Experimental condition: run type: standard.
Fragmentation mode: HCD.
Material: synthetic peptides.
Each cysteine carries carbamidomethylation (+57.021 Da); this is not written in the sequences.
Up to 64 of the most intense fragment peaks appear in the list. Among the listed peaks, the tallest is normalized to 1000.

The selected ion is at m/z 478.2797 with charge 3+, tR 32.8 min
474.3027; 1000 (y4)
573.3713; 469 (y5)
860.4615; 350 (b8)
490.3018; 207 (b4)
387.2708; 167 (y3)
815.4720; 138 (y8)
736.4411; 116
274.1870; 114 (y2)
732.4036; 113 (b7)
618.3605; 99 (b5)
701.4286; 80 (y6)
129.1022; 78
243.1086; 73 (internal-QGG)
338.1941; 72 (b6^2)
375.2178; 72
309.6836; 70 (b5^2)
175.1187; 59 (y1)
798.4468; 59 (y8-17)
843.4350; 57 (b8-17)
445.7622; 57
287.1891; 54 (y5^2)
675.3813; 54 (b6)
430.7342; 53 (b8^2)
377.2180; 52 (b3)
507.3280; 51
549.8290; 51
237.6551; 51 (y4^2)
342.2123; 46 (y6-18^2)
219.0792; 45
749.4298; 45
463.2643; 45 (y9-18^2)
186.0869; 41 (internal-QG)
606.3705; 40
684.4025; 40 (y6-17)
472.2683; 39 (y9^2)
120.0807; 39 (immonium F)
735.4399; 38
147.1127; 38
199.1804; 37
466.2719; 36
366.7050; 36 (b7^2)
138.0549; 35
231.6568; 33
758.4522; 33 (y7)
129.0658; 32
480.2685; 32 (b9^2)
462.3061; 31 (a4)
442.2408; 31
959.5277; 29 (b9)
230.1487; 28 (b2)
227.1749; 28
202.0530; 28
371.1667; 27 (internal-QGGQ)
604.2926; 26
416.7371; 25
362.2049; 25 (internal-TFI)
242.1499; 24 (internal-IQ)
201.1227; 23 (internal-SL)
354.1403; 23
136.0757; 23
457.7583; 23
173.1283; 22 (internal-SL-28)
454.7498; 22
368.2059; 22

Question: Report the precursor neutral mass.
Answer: 1431.817 Da, found by subtracting 1.00728 from the m/z and multiplying the difference by 3.

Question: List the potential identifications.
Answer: KTFIQGGQVSLVR (prob. 99%)

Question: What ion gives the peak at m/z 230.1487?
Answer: The ion b2 gives the peak at m/z 230.1487; it corresponds to the first 2 residues (KT), charge 1+.

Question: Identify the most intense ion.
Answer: The ion y4 accounts for m/z 474.3027: the last 4 residues (SLVR), charge 1+.

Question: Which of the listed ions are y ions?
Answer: y1, y2, y3, y4, y5, y6, y7, y8 and y9.

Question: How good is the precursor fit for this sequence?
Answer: That is an error of -1.8 ppm, since the calculated m/z is 478.2805.